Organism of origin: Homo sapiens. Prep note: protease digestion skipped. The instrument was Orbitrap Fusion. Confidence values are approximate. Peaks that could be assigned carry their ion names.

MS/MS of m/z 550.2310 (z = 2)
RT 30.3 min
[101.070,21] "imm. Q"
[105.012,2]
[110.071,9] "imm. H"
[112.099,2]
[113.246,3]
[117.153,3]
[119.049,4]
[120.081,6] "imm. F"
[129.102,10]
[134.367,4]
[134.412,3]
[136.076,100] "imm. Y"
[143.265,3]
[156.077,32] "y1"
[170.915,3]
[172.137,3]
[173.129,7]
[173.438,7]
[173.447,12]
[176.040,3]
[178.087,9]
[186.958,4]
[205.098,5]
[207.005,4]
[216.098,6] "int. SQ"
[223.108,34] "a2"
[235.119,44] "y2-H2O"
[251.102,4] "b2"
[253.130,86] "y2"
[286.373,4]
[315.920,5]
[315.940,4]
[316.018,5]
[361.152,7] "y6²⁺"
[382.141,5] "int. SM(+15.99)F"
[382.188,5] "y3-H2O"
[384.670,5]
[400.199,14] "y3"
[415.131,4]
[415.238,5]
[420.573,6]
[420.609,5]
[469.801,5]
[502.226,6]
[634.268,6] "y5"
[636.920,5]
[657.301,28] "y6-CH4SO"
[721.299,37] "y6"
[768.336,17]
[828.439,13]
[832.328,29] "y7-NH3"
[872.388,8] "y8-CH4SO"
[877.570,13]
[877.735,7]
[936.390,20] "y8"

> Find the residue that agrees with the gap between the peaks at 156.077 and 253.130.
Observed 97.053, residue mass 97.053, matched to proline (P).

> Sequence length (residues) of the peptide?
Its length is 9 residues.

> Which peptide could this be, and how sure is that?
1. YSQSSM(+15.99)FPH: 99%